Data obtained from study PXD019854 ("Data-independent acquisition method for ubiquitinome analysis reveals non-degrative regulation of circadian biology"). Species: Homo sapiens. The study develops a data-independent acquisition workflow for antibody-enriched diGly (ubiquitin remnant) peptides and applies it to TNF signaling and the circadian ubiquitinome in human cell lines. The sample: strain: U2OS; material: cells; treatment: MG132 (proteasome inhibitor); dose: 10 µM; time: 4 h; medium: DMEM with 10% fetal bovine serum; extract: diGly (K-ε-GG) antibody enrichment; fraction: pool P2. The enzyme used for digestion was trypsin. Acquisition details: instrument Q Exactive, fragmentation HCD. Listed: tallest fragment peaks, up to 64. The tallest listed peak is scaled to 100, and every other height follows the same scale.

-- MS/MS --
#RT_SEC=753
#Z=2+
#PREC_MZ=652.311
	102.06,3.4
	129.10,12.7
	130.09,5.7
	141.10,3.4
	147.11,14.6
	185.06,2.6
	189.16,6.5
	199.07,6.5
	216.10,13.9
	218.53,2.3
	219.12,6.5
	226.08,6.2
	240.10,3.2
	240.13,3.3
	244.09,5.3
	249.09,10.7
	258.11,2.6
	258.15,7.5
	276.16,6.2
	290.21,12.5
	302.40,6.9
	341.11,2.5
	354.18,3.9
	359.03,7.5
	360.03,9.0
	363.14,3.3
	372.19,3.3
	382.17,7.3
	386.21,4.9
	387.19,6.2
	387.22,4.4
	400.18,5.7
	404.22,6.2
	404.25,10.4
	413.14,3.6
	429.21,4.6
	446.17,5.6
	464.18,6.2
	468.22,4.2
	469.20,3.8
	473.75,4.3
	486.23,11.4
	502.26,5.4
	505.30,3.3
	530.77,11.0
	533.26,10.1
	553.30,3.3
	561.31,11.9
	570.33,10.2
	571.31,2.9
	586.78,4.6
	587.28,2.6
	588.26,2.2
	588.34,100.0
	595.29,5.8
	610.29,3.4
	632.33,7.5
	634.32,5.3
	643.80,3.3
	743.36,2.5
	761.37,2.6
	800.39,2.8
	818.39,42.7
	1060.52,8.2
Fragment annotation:
102.06: E immonium
129.10: y1-H2O
130.09: y1-NH3
147.11: y1
216.10: a2
226.08: b2-H2O
244.09: b2
258.15: y2-H2O
276.16: y2
386.21: y3-H2O
387.19: y3-NH3
404.22: y3
429.21: internal EK(+114.04)G
468.22: b3-H2O
469.20: b3-NH3
486.23: b3
530.77: y8^2+
533.26: y4
595.29: y9^2+
632.33: y5
643.80: parent-NH3^2+
743.36: y6-H2O
761.37: y6
818.39: y7
1060.52: y8
Proposed peptides: {"NEK(+114.04)GEVEQEK": 0.99}
Mods: a diglycine remnant of ubiquitin on K3
Molecular formula: C52H86N16O23
Monoisotopic mass: 1302.6052 Da
Backbone bonds with an ion: 9 of 9
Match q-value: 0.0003
Taxon: Homo sapiens
Measured neutral mass: 1302.607 Da